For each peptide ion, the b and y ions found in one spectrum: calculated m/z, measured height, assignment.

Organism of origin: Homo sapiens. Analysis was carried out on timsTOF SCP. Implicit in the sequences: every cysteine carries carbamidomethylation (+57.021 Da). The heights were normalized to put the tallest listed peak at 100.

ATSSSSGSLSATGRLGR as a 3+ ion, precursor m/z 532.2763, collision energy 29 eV
345.224/29.5 y3
347.156/9.6 b4
365.720/21.9 y7^2
409.236/14.0 y8^2
465.778/16.7 y9^2
501.326/2.9 y4
509.294/26.5 y10^2
537.804/21.4 y11^2
558.347/14.7 y5
581.320/33.7 y12^2
624.836/45.5 y13^2
668.352/35.6 y14^2
711.868/100.0 y15^2
730.432/11.8 y7
762.392/21.4 y16^2
817.464/22.4 y8

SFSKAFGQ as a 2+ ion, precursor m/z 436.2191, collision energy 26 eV
235.108/32.6 b2
351.166/32.6 y3
422.203/34.8 y4
521.272/48.3 b5
550.298/15.7 y5
637.330/100.0 y6
668.340/26.4 b6
725.362/25.3 b7

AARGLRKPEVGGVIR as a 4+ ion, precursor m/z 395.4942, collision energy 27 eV
288.203/50.8 y2
313.198/44.5 b6^2
356.204/32.0 b4
377.246/64.8 b7^2
387.271/46.1 y3
444.293/72.7 y4
469.288/63.3 b5
490.293/91.4 b9^2
501.314/100.0 y5
600.383/69.5 y6
625.389/30.5 b6

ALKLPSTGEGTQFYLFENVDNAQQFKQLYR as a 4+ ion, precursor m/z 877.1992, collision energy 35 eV
313.223/82.1 b3
338.182/90.6 y2
426.307/64.2 b4
427.748/100.0 y6^2
451.266/41.5 y3
477.766/68.8 b10^2
528.290/8.5 b11^2
579.325/52.8 y4
592.320/33.0 b12^2
610.392/18.9 b6
648.346/47.2 y10^2
665.854/86.8 b13^2
705.860/83.0 y11^2
707.420/84.0 y5
711.440/50.0 b7
747.385/56.6 b14^2
755.394/67.0 y12^2
768.461/37.7 b8
803.927/55.7 b15^2
812.416/40.6 y13^2
854.488/44.3 y6
876.937/70.8 y14^2
877.462/53.8 b16^2
897.504/53.8 b9
950.471/62.3 y15^2
954.525/42.5 b10
1007.013/67.9 y16^2
1055.573/27.4 b11
1088.545/63.2 y17^2
1162.079/76.4 y18^2
1163.073/50.0 b21^2
1183.632/17.9 b12
1226.108/19.8 y19^2
1326.651/21.7 b24^2